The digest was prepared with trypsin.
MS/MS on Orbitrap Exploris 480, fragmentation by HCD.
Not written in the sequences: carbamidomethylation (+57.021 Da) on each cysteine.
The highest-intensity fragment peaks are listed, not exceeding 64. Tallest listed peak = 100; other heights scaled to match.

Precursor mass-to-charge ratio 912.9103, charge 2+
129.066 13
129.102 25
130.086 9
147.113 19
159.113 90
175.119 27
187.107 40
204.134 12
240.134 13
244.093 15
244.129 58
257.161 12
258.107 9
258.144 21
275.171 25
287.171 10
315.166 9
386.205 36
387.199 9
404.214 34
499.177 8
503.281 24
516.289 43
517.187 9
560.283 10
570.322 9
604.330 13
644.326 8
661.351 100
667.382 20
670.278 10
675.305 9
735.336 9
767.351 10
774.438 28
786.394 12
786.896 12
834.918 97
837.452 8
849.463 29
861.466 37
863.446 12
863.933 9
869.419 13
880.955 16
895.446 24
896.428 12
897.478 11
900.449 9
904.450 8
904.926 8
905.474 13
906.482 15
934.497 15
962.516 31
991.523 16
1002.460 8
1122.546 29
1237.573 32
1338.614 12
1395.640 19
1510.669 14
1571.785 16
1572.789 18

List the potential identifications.
SVGADGTDCTSIGTVEQK
P(correct): 90%

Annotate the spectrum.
{"129.066": "int(GA)", "129.102": "y1-H2O", "130.086": "y1-NH3", "147.113": "y1", "159.113": "a2", "187.107": "b2", "244.093": "int(GAD)", "244.129": "b3", "257.161": "y2-H2O", "258.107": "int(EQ)", "258.144": "y2-NH3", "275.171": "y2", "287.171": "a4", "315.166": "b4", "386.205": "y3-H2O", "404.214": "y3", "503.281": "y4", "604.330": "y5", "644.326": "y6-NH3", "661.351": "y6", "774.438": "y7", "861.466": "y8", "962.516": "y9", "1122.546": "y10", "1237.573": "y11", "1338.614": "y12", "1395.640": "y13", "1510.669": "y14"}

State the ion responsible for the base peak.
The ion observed at m/z 661.351 is y6. It represents the last 6 residues (GTVEQK), charge 1+.